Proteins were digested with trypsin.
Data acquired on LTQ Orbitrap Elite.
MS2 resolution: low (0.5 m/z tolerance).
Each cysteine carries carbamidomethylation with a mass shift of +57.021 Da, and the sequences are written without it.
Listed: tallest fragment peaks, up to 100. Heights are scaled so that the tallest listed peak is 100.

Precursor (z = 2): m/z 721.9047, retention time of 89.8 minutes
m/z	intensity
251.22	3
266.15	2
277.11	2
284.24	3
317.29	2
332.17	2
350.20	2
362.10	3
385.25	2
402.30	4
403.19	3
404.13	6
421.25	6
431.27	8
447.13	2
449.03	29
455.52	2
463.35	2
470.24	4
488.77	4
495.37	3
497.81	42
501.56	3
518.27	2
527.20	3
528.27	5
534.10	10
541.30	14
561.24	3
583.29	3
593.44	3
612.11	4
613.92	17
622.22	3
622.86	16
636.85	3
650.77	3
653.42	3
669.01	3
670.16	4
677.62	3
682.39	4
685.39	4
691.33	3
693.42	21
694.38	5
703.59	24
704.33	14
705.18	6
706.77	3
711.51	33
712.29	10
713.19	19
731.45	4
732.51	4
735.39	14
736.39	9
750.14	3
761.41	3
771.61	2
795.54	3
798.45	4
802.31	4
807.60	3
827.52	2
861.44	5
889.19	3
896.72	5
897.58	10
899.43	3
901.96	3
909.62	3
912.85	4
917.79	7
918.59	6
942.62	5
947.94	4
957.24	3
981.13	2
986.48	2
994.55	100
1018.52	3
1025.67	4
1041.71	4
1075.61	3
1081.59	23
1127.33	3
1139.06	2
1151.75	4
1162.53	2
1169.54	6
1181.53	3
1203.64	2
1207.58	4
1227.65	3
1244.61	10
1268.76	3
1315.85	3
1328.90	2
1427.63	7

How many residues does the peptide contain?
Residue count: 14.

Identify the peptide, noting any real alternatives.
VVYSPGEPLVGAVR
Confidence: 0.99

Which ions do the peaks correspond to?
362.10 [b3], 385.25 [y4-NH3], 402.30 [y4], 421.25 [a4], 431.27 [b4-H2O], 449.03 [b4], 497.81 [y10++], 518.27 [a5], 528.27 [b5-H2O], 541.30 [y11++], 613.92 [y12-H2O++], 622.86 [y12++], 693.42 [y7-H2O], 704.33 [a7], 711.51 [y7], 713.19 [parent-H2O++], 897.58 [y9], 942.62 [b9], 994.55 [y10], 1081.59 [y11], 1169.54 [b12], 1227.65 [y12-NH3], 1244.61 [y12], 1268.76 [b13]

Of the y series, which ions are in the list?
y4, y7, y9, y10, y11 and y12.